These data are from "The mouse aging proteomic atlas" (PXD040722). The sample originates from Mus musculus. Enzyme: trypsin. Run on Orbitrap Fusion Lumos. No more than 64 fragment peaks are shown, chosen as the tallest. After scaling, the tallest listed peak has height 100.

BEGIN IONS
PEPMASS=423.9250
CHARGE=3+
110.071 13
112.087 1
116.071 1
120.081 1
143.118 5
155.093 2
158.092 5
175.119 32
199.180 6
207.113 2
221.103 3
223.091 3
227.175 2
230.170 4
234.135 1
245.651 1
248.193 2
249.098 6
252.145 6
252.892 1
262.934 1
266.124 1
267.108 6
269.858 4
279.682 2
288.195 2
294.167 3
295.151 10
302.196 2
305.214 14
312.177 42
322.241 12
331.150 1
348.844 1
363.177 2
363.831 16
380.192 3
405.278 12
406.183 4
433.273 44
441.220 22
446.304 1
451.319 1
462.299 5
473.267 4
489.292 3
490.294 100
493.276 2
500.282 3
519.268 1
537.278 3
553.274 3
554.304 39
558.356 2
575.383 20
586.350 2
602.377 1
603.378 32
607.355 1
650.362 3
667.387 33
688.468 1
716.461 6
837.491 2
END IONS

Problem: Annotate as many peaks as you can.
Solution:
y(1) +R 175.119
y(2) +H 312.177
y(3) +E 441.220
y(4) +L 554.304
y(5) +L 667.387
y(7) +GI 837.491
b(1) +[TMTpro]-Q 433.273
b(2) +G 490.294
b(3) +I 603.378
b(4) +L 716.461
y(1)-NH3 158.092
y(2)-H2O 294.167
y(2)-NH3 295.151
y(4)-NH3 537.278
y(5)-NH3 650.362
b(2)-NH3 473.267
b(3)-NH3 586.350
a(1) 405.278
a(2) 462.299
a(3) 575.383
a(4) 688.468
int(IL-CO) 199.180
int(IL) 227.175
int(EH-H2O) 249.098
int(EH) 267.108
int(LEH) 380.192
int(LLEH) 493.276
immonium H 110.071
immonium R-NH3 112.087
cleaved tag 305.214

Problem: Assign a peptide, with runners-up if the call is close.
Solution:
1) [TMTpro]-QGILLEHR (99%)